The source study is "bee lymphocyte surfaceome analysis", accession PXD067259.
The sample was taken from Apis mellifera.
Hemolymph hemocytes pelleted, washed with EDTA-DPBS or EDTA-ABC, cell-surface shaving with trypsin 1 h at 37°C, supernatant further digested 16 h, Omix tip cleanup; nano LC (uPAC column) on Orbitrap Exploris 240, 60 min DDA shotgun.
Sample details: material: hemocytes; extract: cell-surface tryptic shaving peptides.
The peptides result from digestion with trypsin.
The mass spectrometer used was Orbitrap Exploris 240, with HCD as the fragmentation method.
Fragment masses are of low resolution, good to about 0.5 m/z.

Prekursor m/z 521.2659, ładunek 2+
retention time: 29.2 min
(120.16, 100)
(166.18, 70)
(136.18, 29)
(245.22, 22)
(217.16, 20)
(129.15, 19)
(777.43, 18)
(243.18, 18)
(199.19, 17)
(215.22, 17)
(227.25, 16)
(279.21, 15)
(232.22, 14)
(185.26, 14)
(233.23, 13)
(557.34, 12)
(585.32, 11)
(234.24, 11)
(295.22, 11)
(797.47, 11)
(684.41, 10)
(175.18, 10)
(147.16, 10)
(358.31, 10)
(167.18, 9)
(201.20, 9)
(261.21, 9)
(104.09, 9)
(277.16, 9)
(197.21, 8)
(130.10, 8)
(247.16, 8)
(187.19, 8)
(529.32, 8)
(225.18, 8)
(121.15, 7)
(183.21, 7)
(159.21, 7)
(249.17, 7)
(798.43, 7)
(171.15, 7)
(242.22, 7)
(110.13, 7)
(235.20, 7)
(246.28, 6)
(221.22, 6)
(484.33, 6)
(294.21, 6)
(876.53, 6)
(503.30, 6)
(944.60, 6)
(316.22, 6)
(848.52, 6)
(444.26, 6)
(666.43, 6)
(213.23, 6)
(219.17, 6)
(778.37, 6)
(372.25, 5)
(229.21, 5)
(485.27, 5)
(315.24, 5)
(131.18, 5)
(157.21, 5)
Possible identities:
1) KGEEIYGVF, probability 98%
Modifications: none; Elemental formula: C49H72N10O15; Calculated mass: 1040.5179 Da; Error: -0.6 ppm; Matched intensity: 38%; Protein match: type I protein arginine methyltransferase (LOC725362, A0A7M7L4H3); Organism: Apis mellifera; Neutral mass: 1040.517 Da; Termini: one end was not made by the enzyme; Residues the ladder does not order: K1-E3, Y6-G7
Explained peaks: 120.16 imm(F), 166.18 y1, 136.18 imm(Y), 777.43 b7, 279.21 b5(2+), 557.34 b5, 247.16 y2-H2O, 529.32 a5, 876.53 b8, 848.52 a8, 444.26 b4, 778.37 b7 iso1, 315.24 b3